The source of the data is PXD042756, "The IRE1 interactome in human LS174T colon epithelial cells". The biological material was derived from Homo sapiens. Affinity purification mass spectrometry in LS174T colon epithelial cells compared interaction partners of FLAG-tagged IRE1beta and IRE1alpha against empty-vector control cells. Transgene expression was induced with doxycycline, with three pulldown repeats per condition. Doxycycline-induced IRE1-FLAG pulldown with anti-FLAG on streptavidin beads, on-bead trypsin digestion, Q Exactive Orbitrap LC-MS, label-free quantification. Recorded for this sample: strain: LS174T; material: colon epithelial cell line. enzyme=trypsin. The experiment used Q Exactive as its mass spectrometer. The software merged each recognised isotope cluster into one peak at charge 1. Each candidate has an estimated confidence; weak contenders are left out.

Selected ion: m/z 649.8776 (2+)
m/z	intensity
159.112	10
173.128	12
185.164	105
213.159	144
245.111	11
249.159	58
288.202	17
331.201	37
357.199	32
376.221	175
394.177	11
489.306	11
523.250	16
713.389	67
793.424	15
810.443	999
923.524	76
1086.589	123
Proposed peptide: LVYIPPQAELR 99%
Chemical formula: C61H99N15O16
Error: +0.9 ppm
Matched intensity: 93%
Protein: Acetyl-CoA carboxylase 1 (ACACA, Q13085)
Residues: 2079-2089
Taxon: Homo sapiens
Specificity: one end was not made by the enzyme
Order taken from the database: L1-V2, P6-E9, L10-R11
Interpreted peaks: {"a2": 185.16, "b2": 213.16, "y2": 288.20, "y6^2": 357.20, "b3": 376.22, "b4": 489.31, "int. PPQAE": 523.25, "y6": 713.39, "y7-NH3": 793.42, "y7": 810.44, "y8": 923.52, "y9": 1086.59}